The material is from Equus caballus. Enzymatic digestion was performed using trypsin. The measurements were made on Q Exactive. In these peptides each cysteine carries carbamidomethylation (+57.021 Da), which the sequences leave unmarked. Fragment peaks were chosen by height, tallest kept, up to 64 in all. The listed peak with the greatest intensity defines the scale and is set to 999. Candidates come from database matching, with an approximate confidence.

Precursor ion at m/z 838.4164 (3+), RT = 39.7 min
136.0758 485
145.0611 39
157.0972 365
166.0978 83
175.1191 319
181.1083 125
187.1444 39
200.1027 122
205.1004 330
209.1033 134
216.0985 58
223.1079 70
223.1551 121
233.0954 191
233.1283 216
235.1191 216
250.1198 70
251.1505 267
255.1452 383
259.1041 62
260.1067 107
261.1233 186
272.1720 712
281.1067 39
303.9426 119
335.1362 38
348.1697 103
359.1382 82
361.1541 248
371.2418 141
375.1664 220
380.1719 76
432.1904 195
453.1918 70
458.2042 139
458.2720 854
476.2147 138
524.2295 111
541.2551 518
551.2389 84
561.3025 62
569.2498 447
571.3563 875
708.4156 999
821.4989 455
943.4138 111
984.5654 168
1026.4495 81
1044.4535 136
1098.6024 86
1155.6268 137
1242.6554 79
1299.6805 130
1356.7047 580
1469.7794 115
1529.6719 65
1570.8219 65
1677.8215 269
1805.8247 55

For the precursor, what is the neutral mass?
2512.227 Da. Working: subtract the proton mass 1.00728 from the m/z, then multiply by 3.

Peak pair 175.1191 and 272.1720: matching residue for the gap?
The residue mass of proline (P) is 97.0528, which matches the gap of 97.0529.

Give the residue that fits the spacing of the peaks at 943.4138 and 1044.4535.
Taking the difference yields 101.0397, in agreement with threonine (T), residue mass 101.0477.

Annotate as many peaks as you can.
175.1191  y1
272.1720  y2
371.2418  y3
458.2720  y4
571.3563  y5
708.4156  y6
821.4989  y7
984.5654  y8
1098.6024  y9
1155.6268  y10
1242.6554  y11
1299.6805  y12
1356.7047  y13
1469.7794  y14
1570.8219  y15
233.0954  b2
361.1541  b3
432.1904  b4
569.2498  b5
943.4138  b8
1044.4535  b9
1529.6719  b15
1805.8247  b17
255.1452  y2-NH3
551.2389  b5-H2O
1026.4495  b9-H2O
205.1004  a2
541.2551  a5
145.0611  internal GS
181.1083  internal AH-CO
200.1027  internal QA
209.1033  internal AH
216.0985  internal NT
223.1551  internal LH-CO
233.1283  internal PY-CO
235.1191  internal HP
251.1505  internal LH
259.1041  internal SGN
260.1067  internal MQ
261.1233  internal PY
335.1362  internal GNY
375.1664  internal PYN
476.2147  internal PYNT
136.0758  Imm-Y

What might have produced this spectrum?
TMQAHPYNTLGGSGNYLHLSVPR
How sure: 0.99
Close rivals: n/a

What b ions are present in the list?
b2, b3, b4, b5, b8, b9, b15 and b17.